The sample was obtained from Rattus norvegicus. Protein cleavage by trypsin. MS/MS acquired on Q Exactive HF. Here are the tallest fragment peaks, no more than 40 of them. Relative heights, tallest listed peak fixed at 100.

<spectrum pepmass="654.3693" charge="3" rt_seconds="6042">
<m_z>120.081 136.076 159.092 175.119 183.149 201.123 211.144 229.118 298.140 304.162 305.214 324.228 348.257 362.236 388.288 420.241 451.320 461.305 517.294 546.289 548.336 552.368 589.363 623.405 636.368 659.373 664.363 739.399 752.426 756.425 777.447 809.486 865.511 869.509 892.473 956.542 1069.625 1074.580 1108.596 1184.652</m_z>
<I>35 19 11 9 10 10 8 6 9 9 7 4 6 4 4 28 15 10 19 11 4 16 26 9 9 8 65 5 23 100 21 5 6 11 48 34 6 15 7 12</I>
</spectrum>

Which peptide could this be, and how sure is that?
[TMTpro]-DPFIDISLPIIEER
Confidence in the match: 99%
Also possible: none

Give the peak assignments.
Imm-F = 120.08, y1 = 175.12, int. LP-CO = 183.15, int. IS = 201.12, int. LP = 211.14, int. ID = 229.12, y2 = 304.16, whole tag = 305.21, int. LPI = 324.23, b1 = 420.24, b2 = 517.29, y4 = 546.29, a3 = 636.37, y5 = 659.37, b3 = 664.36, y6-NH3 = 739.40, y6 = 756.43, b4 = 777.45, y7 = 869.51, b5 = 892.47, y8 = 956.54, y9 = 1069.63, b7-H2O = 1074.58, y10 = 1184.65